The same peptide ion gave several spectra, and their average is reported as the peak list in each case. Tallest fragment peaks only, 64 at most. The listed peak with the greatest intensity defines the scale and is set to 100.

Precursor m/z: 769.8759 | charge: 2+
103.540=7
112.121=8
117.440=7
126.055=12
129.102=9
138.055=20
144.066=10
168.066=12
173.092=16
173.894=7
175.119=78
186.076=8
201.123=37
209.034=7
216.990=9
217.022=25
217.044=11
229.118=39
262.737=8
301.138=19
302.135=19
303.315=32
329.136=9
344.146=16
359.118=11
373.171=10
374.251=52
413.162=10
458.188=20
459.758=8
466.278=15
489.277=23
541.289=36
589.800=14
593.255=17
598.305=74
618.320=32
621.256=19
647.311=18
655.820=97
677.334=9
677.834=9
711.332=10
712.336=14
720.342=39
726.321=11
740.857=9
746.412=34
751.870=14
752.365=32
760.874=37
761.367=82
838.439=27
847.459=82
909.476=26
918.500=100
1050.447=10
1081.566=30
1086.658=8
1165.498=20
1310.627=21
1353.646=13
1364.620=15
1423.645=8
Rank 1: VEDNYATKEDAKR
Confidence: secure, 99%
Mods: none; Formula: C64H103N19O25; Share of listed intensity explained: 70%; Cleavages seen: 11 of 12; Source protein: Acetate kinase (ackA, P0A6A3); Location: 289-301
Peak identities: 173.09 internal AT, 175.12 y1, 201.12 a2, 229.12 b2, 344.15 b3, 359.12 internal EDN, 373.17 internal KED, 374.25 y3, 458.19 b4, 459.76 y8++, 489.28 y4, 541.29 y9++, 589.80 y10-NH3++, 593.26 a5, 598.31 y10++, 618.32 y5, 621.26 b5, 647.31 y11-NH3++, 655.82 y11++, 711.33 y12-H2O++, 720.34 y12++, 746.41 y6, 760.87 precursor-H2O++, 761.37 precursor-NH3++, 847.46 y7, 918.50 y8, 1081.57 y9, 1165.50 b10, 1310.63 y11, 1364.62 b12

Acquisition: Organism: Escherichia coli. Precursor fragmentation: HCD.